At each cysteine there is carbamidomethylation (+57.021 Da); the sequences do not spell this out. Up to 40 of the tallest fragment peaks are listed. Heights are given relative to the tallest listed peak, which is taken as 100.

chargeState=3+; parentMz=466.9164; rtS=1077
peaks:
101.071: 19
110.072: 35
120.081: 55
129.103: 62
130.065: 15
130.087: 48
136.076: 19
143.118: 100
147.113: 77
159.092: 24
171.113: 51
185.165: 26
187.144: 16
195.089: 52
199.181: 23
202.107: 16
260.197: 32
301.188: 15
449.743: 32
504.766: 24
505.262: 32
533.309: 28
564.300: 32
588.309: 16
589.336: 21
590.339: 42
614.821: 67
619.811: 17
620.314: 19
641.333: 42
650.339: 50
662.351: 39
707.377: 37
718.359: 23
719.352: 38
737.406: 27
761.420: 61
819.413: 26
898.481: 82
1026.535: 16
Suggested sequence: VATTQHVESWLK
ID confidence: 0.99
Other candidates: n/a
Modifications: none
Formula: C63H99N17O19
Calculated monoisotopic mass: 1397.7303 Da
Mass error: -2.1 ppm
Cleavages seen: 10 of 11
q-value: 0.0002
Source protein: Uncharacterized protein (VC_1150, Q9KSV6)
Residues: 118-129
Residues whose order the peaks leave open: S9-W10
Ion assignments:
* 101.071 = imm Q
* 110.072 = imm H
* 129.103 = y1-H2O
* 130.087 = y1-NH3
* 143.118 = a2
* 147.113 = y1
* 159.092 = imm W
* 171.113 = b2
* 260.197 = y2
* 449.743 = y7(2+)
* 504.766 = y8-H2O(2+)
* 505.262 = y8-NH3(2+)
* 533.309 = y4
* 564.300 = y9(2+)
* 614.821 = y10(2+)
* 620.314 = b6-H2O
* 641.333 = y11-H2O(2+)
* 650.339 = y11(2+)
* 662.351 = y5
* 761.420 = y6
* 898.481 = y7
* 1026.535 = y8

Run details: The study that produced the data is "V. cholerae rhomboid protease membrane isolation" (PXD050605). Species sampled: Vibrio cholerae O1 biovar El Tor str. N16961. Conditions of this sample: strain: N16961; material: membrane fraction; fraction: gel band 10. enzyme=trypsin. The mass spectrometer was Orbitrap Fusion Lumos.